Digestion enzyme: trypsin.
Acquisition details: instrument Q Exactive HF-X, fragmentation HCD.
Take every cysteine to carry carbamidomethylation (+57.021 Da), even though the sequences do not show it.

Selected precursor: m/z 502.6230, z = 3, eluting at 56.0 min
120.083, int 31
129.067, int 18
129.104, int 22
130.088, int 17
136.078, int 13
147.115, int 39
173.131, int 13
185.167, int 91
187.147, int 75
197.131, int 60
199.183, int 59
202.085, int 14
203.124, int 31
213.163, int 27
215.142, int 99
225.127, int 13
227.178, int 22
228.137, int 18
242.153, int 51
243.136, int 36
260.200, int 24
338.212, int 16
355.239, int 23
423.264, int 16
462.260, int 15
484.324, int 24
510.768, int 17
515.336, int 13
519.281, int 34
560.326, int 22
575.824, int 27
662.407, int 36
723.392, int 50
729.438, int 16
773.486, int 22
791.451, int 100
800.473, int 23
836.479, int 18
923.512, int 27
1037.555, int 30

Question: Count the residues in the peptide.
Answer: 12 residues long.

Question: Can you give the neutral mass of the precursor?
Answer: 1504.847 Da, i.e. (m/z − 1.00728) × 3.

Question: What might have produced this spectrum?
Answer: {"EILLNSIYHYIK": "99%"}

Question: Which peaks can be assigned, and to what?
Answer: 147.115 -> y1, 260.200 -> y2, 423.264 -> y3, 560.326 -> y4, 723.392 -> y5, 836.479 -> y6, 923.512 -> y7, 462.260 -> y7++, 1037.555 -> y8, 519.281 -> y8++, 575.824 -> y9++, 243.136 -> b2, 129.104 -> y1-H2O, 130.088 -> y1-NH3, 510.768 -> y8-NH3++, 225.127 -> b2-H2O, 338.212 -> b3-H2O, 215.142 -> a2, 136.078 -> immonium Y

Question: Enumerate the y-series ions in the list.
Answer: y1, y2, y3, y4, y5, y6, y7, y8 and y9.

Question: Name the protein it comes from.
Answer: GntR family transcriptional regulator (RAK27_00955, A0AAW9JL05, Carnobacterium maltaromaticum), residues 156 to 167.

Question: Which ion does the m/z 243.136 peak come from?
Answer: Assignment for m/z 243.136: b2, i.e. the first 2 residues (EI), charge 1+.

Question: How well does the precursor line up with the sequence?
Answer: The calculated m/z is 502.6169, so the error is +12.1 ppm.